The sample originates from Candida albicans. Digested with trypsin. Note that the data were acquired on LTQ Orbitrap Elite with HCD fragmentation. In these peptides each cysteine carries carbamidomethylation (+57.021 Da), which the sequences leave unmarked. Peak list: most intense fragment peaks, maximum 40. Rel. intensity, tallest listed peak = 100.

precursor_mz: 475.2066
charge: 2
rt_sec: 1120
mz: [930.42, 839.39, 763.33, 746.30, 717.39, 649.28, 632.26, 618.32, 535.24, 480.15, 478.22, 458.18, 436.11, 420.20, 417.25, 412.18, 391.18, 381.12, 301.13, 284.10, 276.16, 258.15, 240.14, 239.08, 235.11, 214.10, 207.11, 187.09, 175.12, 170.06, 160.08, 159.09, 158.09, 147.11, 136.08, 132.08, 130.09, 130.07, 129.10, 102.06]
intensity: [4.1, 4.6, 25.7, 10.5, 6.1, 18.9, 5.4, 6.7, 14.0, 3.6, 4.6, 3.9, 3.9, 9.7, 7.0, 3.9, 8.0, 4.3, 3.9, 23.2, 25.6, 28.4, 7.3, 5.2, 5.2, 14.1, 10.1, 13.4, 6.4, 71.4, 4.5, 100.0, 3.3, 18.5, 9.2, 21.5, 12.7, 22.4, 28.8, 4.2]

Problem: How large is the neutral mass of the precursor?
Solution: The m/z less the proton mass (1.00728), all multiplied by 2, is 948.399 Da.

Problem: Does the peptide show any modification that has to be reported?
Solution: No.

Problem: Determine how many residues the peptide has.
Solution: The peptide is 8 residues long.

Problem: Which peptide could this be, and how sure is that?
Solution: {"WNNGSDEK": 0.99}

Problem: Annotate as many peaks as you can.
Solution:
immonium W	159.09
y1-H2O	129.10
y2-H2O	258.15
y7	763.33
y2	276.16
b2-NH3	284.10
y6	649.28
y1	147.11
y5	535.24
y1-NH3	130.09
y7-NH3	746.30
y3	391.18
y6-NH3	632.26
y4	478.22
immonium E	102.06
b2	301.13